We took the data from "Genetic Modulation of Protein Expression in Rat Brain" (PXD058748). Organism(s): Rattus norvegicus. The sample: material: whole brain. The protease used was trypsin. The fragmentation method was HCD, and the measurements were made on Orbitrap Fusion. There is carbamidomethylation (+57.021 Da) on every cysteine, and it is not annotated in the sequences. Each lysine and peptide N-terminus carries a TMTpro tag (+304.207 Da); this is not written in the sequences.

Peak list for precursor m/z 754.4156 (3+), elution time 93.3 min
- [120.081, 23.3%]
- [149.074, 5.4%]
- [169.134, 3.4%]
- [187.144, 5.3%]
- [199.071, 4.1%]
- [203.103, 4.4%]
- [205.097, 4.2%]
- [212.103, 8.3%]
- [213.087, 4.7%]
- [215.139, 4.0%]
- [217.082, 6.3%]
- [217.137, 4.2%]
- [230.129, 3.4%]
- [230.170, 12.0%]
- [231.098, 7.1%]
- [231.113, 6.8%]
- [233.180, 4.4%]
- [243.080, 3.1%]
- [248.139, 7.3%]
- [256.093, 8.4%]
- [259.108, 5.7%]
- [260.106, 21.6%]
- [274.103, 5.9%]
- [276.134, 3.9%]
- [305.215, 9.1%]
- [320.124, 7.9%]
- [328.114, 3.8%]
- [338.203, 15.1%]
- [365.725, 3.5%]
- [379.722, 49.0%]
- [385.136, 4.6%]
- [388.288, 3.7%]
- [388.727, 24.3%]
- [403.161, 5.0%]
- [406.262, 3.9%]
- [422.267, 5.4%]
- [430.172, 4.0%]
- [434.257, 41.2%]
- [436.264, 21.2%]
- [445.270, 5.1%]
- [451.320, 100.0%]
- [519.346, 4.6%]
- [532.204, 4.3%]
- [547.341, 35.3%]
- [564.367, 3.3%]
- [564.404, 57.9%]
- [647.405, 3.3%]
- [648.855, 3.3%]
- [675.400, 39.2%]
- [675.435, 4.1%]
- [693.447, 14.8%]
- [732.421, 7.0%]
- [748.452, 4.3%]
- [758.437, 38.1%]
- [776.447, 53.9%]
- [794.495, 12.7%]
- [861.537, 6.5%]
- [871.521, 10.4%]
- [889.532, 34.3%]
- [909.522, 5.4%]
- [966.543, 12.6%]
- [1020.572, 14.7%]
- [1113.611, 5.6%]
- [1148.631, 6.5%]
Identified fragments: {"y1 +K": 451.320, "y2 +I": 564.404, "y3 +E": 693.447, "y4 +T": 794.495, "y5 +D": 909.522, "y6 +G": 966.543, "y7 +F": 1113.611, "b1 +E": 434.257, "b2 +I": 547.341, "b3 +Q": 675.400, "b4 +T": 776.447, "b5 +L": 889.532, "b6 +M": 1020.572, "b7 +Q": 1148.631, "y3-18": 675.435, "b4-18": 758.437, "b5-18": 871.521, "a1": 406.262, "a2": 519.346, "a3": 647.405, "a4": 748.452, "a5": 861.537, "TL-28 internal": 187.144, "DT-18 internal": 199.071, "TE-28 internal": 203.103, "FG internal": 205.097, "TE-18 internal": 213.087, "TL internal": 215.139, "DT internal": 217.082, "TE internal": 231.098, "QF-28 internal": 248.139, "GDT-18 internal": 256.093, "MQ internal": 260.106, "GDT internal": 274.103, "QF internal": 276.134, "FGD internal": 320.124, "imm(F)": 120.081, "cleaved tag": 305.215}
Leading candidate: EIQTLMQFGDTEIK
ID confidence: 99%
Could also be: nothing close
Chemical formula: C88[13C]14H167N19[15N]4O31S; Calculated monoisotopic mass: 2260.2270 Da; Bond coverage: 13 of 13; Taxon: Rattus norvegicus; Precursor neutral mass: 2260.225 Da